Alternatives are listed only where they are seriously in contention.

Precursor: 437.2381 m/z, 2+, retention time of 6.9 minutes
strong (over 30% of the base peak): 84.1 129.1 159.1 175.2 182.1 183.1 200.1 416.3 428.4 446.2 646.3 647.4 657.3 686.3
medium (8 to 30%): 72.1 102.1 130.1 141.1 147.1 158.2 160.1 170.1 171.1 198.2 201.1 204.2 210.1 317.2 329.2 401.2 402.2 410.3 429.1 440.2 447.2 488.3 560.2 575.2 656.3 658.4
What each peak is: {"y1-H2O+": 129.1, "y1+": 147.1, "a2+": 200.1, "y2+": 204.2, "b2-H2O+": 210.1, "y3+": 317.2, "p-H2O++": 428.4, "y4+": 446.2, "y4+ M+1": 447.2, "y5+": 575.2, "y6+": 646.3, "y6+ M+1": 647.4}
Potential peptides: {"NLAEELGK": 0.99}
PTMs: none
Theoretical neutral mass: 872.4603 Da
Precursor mass error: +1.5 ppm
Matched intensity: 40%
Cleavages seen: 6 of 7
Protein match: Protein disulfide-isomerase-like protein of the testis (PDILT, Q8N807)
Species: Homo sapiens
Observed mass: 872.462 Da
Residues whose order the peaks leave open: N1-L2

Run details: Sample species: Homo sapiens. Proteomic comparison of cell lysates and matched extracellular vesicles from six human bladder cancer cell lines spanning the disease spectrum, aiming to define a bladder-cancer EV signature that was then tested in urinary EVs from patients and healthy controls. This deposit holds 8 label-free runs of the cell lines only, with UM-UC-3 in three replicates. The peptides result from digestion with trypsin. MS instrument: Orbitrap Eclipse | fragmentation: HCD. Fragment m/z values are accurate only to about 0.5.